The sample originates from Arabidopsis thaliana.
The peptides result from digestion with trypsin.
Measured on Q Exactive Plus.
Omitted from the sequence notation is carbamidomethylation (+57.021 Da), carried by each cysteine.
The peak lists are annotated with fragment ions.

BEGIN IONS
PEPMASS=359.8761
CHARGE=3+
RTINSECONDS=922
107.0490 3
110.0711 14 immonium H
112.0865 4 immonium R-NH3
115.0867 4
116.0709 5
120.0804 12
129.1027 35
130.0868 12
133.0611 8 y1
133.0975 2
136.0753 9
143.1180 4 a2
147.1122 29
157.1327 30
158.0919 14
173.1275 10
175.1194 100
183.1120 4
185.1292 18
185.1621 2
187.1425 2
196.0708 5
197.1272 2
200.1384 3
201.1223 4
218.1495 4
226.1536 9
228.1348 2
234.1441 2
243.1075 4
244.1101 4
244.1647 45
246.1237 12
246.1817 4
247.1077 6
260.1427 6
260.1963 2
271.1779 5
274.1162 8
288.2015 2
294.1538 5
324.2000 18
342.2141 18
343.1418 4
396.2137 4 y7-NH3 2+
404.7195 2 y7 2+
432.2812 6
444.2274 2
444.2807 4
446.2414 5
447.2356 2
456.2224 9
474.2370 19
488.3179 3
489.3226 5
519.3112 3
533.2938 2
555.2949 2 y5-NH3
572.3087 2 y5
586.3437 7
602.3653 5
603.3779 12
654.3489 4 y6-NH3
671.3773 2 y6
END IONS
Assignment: IGVHVRPVSN
Posterior probability: 90%
PTMs: none; Elemental formula: C47H80N16O13; Error: -2.4 ppm; Matched intensity: 8%; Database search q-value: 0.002; Protein match: PYK10-binding protein 2 (PBP2, O04313); Protein positions: 287-296; Organism: Arabidopsis thaliana; Neutral mass: 1076.606 Da; Residues the ladder does not order: I1-V3, R6-S9